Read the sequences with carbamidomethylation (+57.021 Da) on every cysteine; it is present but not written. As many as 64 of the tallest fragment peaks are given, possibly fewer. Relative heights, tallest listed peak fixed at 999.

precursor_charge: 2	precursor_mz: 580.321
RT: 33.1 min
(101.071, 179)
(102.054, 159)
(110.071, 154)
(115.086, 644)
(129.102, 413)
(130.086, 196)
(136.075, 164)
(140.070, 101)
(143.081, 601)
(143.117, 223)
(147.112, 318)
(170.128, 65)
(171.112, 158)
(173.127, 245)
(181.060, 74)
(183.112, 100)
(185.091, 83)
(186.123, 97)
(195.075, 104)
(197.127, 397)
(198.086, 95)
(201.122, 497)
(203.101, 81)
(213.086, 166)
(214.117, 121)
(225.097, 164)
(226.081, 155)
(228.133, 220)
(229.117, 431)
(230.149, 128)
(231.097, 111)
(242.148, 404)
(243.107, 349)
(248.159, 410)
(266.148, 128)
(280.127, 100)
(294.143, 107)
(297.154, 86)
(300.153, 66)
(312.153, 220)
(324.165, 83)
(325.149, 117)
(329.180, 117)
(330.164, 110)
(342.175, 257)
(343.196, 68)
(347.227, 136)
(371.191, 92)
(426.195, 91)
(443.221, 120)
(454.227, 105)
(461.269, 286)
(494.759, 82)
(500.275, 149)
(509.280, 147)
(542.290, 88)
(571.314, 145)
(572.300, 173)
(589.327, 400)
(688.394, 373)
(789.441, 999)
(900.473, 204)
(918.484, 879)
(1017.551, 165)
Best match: AAVETVQNVTK (99%)
Elemental formula: C49H86N14O18; Theoretical neutral mass: 1158.6245 Da; Bond coverage: 9 of 10; From protein: Bm13903 (Bm13903, A0A0H5SA45); Protein positions: 78-88; Species: Brugia malayi; Measured neutral mass: 1158.627 Da; Order taken from the database: none
Annotation: {"101.071": "immonium Q", "102.054": "immonium E", "115.086": "a2", "129.102": "y1-H2O", "130.086": "y1-NH3", "143.081": "b2", "143.117": "AV-CO internal", "147.112": "y1", "171.112": "AV internal", "173.127": "TV-CO internal", "183.112": "TV-H2O internal", "186.123": "NV-CO internal", "201.122": "TV internal", "203.101": "ET-CO internal", "213.086": "ET-H2O internal", "214.117": "NV internal", "228.133": "VQ internal", "229.117": "VE internal", "230.149": "y2-H2O", "231.097": "ET internal", "242.148": "b3", "243.107": "QN internal", "248.159": "y2", "300.153": "AVE internal", "312.153": "VET-H2O internal", "329.180": "TVQ internal", "330.164": "VET internal", "342.175": "VQN internal", "343.196": "a4", "347.227": "y3", "371.191": "b4", "443.221": "TVQN internal", "454.227": "b5-H2O", "461.269": "y4", "500.275": "y9-H2O^2", "509.280": "y9^2", "572.300": "y5-NH3", "589.327": "y5", "688.394": "y6", "789.441": "y7", "900.473": "y8-H2O", "918.484": "y8", "1017.551": "y9"}

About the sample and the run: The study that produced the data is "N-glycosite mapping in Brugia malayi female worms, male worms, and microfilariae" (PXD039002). Origin (species): Brugia malayi. The digest was prepared with trypsin. Instrument = Q Exactive; fragmentation = HCD.